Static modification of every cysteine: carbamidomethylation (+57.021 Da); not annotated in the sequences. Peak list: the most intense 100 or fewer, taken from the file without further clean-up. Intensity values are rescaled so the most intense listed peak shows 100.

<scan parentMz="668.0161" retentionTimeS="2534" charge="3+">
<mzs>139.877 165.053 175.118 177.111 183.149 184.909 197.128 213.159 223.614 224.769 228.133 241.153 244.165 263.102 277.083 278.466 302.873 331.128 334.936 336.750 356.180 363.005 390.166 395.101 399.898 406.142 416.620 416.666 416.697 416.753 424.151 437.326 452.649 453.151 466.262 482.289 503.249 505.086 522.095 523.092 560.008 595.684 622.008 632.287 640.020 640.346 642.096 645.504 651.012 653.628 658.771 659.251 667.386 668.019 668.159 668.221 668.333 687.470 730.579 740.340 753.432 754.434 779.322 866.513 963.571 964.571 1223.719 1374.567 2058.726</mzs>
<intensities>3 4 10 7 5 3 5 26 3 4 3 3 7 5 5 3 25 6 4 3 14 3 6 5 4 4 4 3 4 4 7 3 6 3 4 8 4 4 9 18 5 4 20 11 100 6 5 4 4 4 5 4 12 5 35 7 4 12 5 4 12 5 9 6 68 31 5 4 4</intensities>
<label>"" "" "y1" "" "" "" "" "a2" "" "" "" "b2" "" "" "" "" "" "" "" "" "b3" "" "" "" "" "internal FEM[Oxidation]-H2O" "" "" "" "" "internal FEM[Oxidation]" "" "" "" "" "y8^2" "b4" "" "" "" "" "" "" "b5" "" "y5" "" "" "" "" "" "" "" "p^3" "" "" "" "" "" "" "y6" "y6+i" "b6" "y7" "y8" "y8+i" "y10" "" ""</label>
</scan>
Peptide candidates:
#1 [Delta:H(2)C(2)]-TLDFEM[Oxidation]FLPILQHISR (0.90)
Modified residues: an acetaldehyde adduct on the N-terminus and oxidation on M6
Mass error: -6.4 ppm
Matched intensity: 36%
Bonds covered: 10 of 15
Protein match: Myosin light chain 4 (Myl4, P09541)
Location: 106-121
Measured neutral mass: 2001.026 Da
Order not fixed by the main ion series: T1-L2, F7-L8, Q12-S15

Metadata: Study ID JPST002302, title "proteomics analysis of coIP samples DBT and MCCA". Taxon: Mus musculus. Sample details: genotype: wild type; treatment: anti-MCCA antibody pull-down. Digestion of the proteins employed trypsin. Fragment spectra were generated by HCD and measured on Q Exactive.